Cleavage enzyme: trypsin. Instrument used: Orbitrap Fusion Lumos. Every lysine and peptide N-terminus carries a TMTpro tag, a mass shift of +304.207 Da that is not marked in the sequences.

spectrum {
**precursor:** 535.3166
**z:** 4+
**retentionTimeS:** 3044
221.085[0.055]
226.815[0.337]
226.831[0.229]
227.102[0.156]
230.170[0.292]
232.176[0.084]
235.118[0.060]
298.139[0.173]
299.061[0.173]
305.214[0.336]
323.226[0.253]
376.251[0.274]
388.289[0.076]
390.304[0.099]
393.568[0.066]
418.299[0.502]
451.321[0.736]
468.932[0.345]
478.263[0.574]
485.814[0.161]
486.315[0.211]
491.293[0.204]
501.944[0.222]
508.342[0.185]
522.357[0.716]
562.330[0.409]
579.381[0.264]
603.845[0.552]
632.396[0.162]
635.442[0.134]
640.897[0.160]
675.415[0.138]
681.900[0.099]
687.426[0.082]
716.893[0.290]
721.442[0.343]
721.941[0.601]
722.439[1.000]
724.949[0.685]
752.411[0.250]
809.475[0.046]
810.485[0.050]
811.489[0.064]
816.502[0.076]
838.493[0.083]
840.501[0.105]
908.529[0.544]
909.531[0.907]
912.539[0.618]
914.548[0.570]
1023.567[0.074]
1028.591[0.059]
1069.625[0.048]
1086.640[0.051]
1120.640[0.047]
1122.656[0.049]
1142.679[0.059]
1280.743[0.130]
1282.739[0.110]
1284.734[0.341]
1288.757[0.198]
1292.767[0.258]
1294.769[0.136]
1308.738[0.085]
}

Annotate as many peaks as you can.
y1 451.321, y2 522.357, y3 635.442, y9^2+ 681.900, b1 376.251, b2 562.330, b3 675.415, b6 1069.625, b7^2+ 603.845, b9^2+ 716.893, b9^3+ 478.263, b10^2+ 752.411, b10^3+ 501.944, internal PEA 298.139, intact tag 305.214

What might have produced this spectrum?
AWLTHRHPEALAK
How sure: confident

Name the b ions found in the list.
b1, b2, b3, b6, b7, b9 and b10.

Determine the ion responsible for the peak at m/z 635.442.
Ion y3 is the peak at m/z 635.442: the last 3 residues (LAK), charge 1+.

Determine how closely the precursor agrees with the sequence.
With a calculated m/z of 535.3174, the error comes to -1.5 ppm.